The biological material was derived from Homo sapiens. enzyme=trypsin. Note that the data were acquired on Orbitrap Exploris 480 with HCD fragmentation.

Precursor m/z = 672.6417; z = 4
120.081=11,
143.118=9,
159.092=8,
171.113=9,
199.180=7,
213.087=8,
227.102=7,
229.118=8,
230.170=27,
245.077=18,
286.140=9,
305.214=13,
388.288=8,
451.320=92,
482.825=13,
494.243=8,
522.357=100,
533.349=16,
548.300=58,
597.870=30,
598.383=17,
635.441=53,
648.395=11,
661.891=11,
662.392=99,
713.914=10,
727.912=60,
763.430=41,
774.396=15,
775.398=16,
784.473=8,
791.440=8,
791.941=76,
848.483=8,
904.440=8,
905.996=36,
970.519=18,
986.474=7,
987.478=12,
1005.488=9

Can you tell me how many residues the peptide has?
Peptide length = 16 residues.

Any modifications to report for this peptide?
Affirmative: a TMTpro tag on the N-terminus, a TMTpro tag on K1 and a TMTpro tag on K16.

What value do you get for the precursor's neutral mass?
Taking the proton mass 1.00728 off the m/z and then multiplying by 4 gives 2686.538 Da.

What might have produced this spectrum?
(+304.21)-K(+304.21)NLTEEMAGLDEIIAK(+304.21)
Estimated confidence: 99%
Lower-ranked matches: none in contention

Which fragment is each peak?
143.12 internal GL-CO, 171.11 internal GL, 229.12 internal LD, 245.08 internal DE, 286.14 internal GLD, 305.21 tag ion, 451.32 y1, 482.83 b3 2+, 522.36 y2, 533.35 b4 2+, 597.87 b5 2+, 635.44 y3, 662.39 b6 2+, 727.91 b7 2+, 763.43 b8 2+, 791.94 b9 2+, 848.48 b10 2+, 906.00 b11 2+, 970.52 b12 2+

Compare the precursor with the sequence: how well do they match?
Theory gives m/z 672.6422; the error is then -0.7 ppm.

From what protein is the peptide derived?
Myosin-6 (MYH6, P13533), residues 978 to 993; it is shared, with other genes numbering 1.

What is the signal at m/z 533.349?
m/z 533.349 is due to b4 2+, that is, the first 4 residues (KNLT), charge 2+.